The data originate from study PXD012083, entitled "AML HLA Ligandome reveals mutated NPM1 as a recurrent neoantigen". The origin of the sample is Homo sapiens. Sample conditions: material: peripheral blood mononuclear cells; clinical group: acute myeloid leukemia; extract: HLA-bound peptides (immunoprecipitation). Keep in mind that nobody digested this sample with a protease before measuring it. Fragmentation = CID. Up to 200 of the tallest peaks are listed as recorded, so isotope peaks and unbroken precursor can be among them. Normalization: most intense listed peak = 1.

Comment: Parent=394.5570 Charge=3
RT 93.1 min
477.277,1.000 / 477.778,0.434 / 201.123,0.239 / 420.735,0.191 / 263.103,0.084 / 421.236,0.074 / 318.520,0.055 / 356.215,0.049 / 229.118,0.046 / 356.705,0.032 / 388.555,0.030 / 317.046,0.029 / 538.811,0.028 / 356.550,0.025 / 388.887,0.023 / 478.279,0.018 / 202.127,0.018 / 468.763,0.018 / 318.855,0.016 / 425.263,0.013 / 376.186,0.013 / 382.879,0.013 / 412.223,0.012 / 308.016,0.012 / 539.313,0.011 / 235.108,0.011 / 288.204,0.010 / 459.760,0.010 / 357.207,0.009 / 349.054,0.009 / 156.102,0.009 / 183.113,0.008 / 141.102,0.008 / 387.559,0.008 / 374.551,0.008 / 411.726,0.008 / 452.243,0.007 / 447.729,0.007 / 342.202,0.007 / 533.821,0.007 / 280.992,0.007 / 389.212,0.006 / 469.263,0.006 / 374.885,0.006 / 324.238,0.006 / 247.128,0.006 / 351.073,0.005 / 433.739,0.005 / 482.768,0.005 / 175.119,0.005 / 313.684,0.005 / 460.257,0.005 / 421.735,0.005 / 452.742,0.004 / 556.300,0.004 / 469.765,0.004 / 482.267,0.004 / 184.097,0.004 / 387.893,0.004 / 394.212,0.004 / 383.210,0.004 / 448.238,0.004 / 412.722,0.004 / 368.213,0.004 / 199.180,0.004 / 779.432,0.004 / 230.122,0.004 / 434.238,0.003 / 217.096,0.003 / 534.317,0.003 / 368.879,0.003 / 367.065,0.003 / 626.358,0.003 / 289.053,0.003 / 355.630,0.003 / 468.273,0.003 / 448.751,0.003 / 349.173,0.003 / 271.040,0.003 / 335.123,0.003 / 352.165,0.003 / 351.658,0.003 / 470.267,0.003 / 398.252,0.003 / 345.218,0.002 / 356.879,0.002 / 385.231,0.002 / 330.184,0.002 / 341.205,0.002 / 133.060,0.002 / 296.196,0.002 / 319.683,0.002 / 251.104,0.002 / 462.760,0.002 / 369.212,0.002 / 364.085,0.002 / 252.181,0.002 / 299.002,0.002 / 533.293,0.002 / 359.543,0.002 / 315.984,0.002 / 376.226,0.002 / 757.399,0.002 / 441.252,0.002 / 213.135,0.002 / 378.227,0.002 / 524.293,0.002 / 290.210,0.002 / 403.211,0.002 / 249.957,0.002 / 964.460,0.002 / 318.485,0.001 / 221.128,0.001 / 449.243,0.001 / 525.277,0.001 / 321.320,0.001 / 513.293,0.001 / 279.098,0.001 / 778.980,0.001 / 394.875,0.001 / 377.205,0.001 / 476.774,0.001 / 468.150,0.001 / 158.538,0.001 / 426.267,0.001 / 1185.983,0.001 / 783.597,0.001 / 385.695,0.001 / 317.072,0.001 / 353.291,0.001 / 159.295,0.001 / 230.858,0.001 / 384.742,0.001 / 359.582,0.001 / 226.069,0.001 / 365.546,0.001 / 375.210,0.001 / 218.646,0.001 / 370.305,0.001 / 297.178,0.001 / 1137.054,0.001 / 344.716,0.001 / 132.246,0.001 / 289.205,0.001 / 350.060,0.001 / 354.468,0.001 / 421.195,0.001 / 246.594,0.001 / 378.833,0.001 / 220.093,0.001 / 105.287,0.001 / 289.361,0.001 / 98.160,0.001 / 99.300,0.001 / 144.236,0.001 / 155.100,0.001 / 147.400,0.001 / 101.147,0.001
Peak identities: 175.119 [y1 +R]; 288.204 [y2 +L]; 425.263 [y3 +H]; 213.135 [y3^2]; 556.300 [y4 +M]; 356.705 [y5^2 +R]; 420.735 [y6^2 +Q]; 477.277 [y7^2 +I]; 318.520 [y7^3]; 533.821 [y8^2 +I]; 356.215 [y8^3]; 229.118 [b2 +DI]; 342.202 [b3 +I]; 626.358 [b5 +QR]; 313.684 [b5^2]; 757.399 [b6 +M]; 447.729 [b7^2 +H]; 412.223 [y6-17^2]; 468.763 [y7-17^2]; 201.123 [a2]; 388.555 [precursor-18^3]; 398.252 [IQR internal]; 202.127 [a2 isotope]; 230.122 [b2 isotope]; 289.205 [y2 isotope]; 318.855 [y7^3 isotope]; 356.550 [y8^3 isotope]; 357.207 [y5^2 isotope]; 388.887 [precursor-18^3 isotope]; 412.722 [y6-17^2 isotope]; 421.236 [y6^2 isotope]; 421.735 [y6^2 2nd isotope]; 426.267 [y3 isotope]; 469.263 [y7-17^2 isotope]; 469.765 [y7-17^2 2nd isotope]; 470.267 [y7-17^2 3rd isotope]; 477.778 [y7^2 isotope]; 478.279 [y7^2 2nd isotope]
Call: DIIQRMHLR
Confidence: 99%
Share of listed intensity explained: 82%
Cleavages seen: 8 of 8
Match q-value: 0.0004
Protein's organism: Homo sapiens
Order taken from the database: none